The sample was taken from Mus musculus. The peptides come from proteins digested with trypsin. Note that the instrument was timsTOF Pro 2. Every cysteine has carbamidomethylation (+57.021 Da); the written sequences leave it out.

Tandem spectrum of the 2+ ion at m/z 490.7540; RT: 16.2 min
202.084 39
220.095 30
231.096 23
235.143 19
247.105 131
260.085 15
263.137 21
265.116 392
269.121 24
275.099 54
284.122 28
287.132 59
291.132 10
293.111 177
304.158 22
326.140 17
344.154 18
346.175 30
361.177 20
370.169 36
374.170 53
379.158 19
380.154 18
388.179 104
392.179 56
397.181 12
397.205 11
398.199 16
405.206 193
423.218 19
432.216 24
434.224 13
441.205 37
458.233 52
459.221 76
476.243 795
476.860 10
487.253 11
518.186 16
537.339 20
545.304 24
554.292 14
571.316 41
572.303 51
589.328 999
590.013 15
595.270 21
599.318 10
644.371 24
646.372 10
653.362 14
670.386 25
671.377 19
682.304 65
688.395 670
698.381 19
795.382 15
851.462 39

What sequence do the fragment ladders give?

Neutral mass 979.493 Da (precursor m/z 490.7540, 2+).

Start at 19.018 (water plus a proton) and follow the y series from the C-terminus:
y2 304.158: +285.140 = a gap, perhaps E + R, or V + W
y3 405.206: +101.048 = T
y4 476.243: +71.037 = A
y5 589.328: +113.085 = L/I
y6 688.395: +99.067 = V
y7 851.462: +163.067 = Y
Intact peptide (MH+) less the final y ion: 129.04 = E

The b series is read from the N-terminus and starts from a proton (1.007):
b2 293.111: +292.104 = a gap, perhaps E + Y
b3 392.179: +99.068 = V

What the steps support is EYVLAT[gap 285.140]; they leave the rest open. Leu and Ile weigh the same, so both are written L.

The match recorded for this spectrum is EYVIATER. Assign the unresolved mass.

The gap of 285.140 is ER, calculated 285.144.
Calculated mass 979.497 Da; observed 979.493 Da.

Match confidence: confident, 99%
Assignments: y2 (304.158) | y3 (405.206) | y4 (476.243) | y5 (589.328) | y6 (688.395) | y7 (851.462) | b2 (293.111) | b3 (392.179) | y2-NH3 (287.132) | y3-NH3 (388.179) | y4-H2O (458.233) | y4-NH3 (459.221) | y5-H2O (571.316) | y5-NH3 (572.303) | y6-H2O (670.386) | y6-NH3 (671.377) | b2-H2O (275.099) | b3-H2O (374.170) | b4-H2O (487.253) | a2 (265.116) | int(TE) (231.096) | int(YV-CO) (235.143) | int(YV) (263.137)